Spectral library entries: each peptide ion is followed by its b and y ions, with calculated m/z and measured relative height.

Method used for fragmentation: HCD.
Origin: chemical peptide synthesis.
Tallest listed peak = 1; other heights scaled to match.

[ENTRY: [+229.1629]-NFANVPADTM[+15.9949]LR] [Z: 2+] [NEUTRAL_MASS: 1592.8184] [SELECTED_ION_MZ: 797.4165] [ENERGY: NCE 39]
m/z (Th)           RelativeIntensity  label
175.119            0.48               y1
288.203            0.13               y2
344.213            0.61               b1
491.282            0.38               b2
536.286            0.12               y4
562.319            0.36               b3
676.362            1.00               b4
775.430            0.69               b5
819.403            0.04               y7
943.520            0.05               b7
1058.547           0.14               b8
1159.594           0.02               b9

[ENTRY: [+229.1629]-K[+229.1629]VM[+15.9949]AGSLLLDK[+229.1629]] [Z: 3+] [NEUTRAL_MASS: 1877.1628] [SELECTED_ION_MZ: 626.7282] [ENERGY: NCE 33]
m/z (Th)           RelativeIntensity  label
294.218            0.10               b1 2+
343.752            0.20               b2 2+
376.276            0.90               y1
417.270            0.20               b3 2+
452.788            0.10               b4 2+
481.299            0.20               b5 2+
491.303            0.70               y2
524.815            0.50               b6 2+
581.357            0.80               b7 2+
604.387            1.00               y3
637.899            0.90               b8 2+
694.441            0.20               b9 2+
717.471            0.50               y4
751.954            0.40               b10 2+
1045.646           0.10               y8

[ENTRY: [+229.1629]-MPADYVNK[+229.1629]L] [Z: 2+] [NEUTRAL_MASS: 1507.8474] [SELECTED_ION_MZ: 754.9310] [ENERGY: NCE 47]
m/z (Th)           RelativeIntensity  label
361.211            1.00               b1
458.263            0.10               b2
489.360            0.25               y2
529.301            0.08               b3
603.403            0.36               y3
644.328            0.73               b4
702.471            0.13               y4
807.391            0.13               b5
865.534            0.09               y5
906.459            0.04               b6
980.561            0.03               y6
1020.502           0.02               b7
1148.651           0.06               y8